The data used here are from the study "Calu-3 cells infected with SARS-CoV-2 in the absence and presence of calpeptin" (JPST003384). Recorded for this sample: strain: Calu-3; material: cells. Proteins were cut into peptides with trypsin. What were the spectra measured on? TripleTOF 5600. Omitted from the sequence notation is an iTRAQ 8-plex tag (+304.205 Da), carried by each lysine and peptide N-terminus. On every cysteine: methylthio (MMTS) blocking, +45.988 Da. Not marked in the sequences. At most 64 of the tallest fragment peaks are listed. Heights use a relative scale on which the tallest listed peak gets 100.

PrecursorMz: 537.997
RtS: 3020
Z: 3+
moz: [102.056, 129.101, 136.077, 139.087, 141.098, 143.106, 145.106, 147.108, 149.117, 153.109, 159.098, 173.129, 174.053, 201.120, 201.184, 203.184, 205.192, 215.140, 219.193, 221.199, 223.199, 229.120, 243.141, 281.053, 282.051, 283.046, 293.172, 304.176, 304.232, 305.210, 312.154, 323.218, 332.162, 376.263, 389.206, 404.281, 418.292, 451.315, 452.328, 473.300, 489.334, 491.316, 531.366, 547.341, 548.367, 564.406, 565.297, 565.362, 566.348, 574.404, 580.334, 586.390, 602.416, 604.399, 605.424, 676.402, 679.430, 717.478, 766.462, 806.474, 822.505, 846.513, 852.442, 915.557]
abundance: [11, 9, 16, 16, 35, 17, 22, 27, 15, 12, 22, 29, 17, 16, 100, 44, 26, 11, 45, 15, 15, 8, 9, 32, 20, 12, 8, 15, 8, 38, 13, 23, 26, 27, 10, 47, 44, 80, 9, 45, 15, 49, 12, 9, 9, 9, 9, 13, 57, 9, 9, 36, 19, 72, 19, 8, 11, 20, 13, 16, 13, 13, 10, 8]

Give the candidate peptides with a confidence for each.
VSILESLDK (confidence 0.99)

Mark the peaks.
102.056,imm. E
404.281,b1
451.315,y1
473.300,b2-H2O
491.316,b2
566.348,y2
586.390,b3-H2O
604.399,b3
679.430,y3
717.478,b4
766.462,y4
846.513,b5
915.557,b6-H2O

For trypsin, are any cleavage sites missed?
No missed sites.

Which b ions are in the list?
b1, b2, b3, b4 and b5.

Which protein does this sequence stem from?
cAMP-dependent protein kinase type I-alpha regulatory subunit (PRKAR1A, P10644), residues 253 to 261.

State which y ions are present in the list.
y1, y2, y3 and y4.